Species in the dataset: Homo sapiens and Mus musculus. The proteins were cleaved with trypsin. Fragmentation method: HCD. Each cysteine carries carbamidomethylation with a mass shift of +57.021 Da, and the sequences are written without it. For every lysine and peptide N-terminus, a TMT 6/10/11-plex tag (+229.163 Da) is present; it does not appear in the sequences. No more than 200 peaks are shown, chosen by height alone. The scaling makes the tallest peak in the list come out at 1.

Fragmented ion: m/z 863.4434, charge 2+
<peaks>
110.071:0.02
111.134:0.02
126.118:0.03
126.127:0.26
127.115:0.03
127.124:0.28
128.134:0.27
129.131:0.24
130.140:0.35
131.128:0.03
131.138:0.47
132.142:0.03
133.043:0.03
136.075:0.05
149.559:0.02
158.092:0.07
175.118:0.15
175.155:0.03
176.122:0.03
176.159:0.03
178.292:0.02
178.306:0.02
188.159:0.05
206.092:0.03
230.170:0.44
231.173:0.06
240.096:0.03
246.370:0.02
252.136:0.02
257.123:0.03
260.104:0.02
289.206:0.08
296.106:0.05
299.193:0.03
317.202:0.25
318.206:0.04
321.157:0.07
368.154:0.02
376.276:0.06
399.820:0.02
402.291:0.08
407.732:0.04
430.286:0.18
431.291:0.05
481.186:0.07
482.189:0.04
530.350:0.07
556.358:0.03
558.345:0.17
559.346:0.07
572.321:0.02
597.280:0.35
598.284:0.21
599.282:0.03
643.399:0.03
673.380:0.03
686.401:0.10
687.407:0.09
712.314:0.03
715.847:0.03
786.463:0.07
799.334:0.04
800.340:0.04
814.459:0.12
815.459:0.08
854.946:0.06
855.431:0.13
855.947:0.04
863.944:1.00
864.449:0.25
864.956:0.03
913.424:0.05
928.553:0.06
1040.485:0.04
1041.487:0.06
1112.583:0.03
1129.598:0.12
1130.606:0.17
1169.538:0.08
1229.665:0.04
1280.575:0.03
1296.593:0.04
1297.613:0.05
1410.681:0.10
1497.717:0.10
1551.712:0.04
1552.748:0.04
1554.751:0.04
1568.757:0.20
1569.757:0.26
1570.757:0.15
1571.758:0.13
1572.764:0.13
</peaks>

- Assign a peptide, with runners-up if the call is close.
  1. SLQQQLSDVCYR (confidence 0.99)

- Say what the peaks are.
  126.118: tag reporter | 126.127: tag reporter | 127.124: tag reporter | 128.134: tag reporter | 129.131: tag reporter | 130.140: tag reporter | 131.138: tag reporter | 132.142: tag reporter iso1 | 133.043: imm. C(cam) | 136.075: imm. Y | 158.092: y1-NH3 | 175.118: y1 | 176.122: y1 iso1 | 230.170: tag ion | 231.173: tag ion iso1 | 257.123: int(QQ) | 260.104: int(VC) | 289.206: a1 | 317.202: b1 | 318.206: b1 iso1 | 321.157: y2-NH3 | 402.291: a2 | 430.286: b2 | 431.291: b2 iso1 | 481.186: y3-NH3 | 482.189: y3-NH3 iso1 | 530.350: a3 | 558.345: b3 | 559.346: b3 iso1 | 597.280: y4 | 598.284: y4 iso1 | 599.282: y4 iso2 | 686.401: b4 | 687.407: b4 iso1 | 712.314: y5 | 786.463: a5 | 799.334: y6 | 800.340: y6 iso1 | 814.459: b5 | 815.459: b5 iso1 | 1040.485: y8 | 1112.583: b8-NH3 | 1129.598: b8 | 1296.593: y10

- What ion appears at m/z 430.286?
  That's b2 at m/z 430.286, in other words the first 2 residues (SL), charge 1+.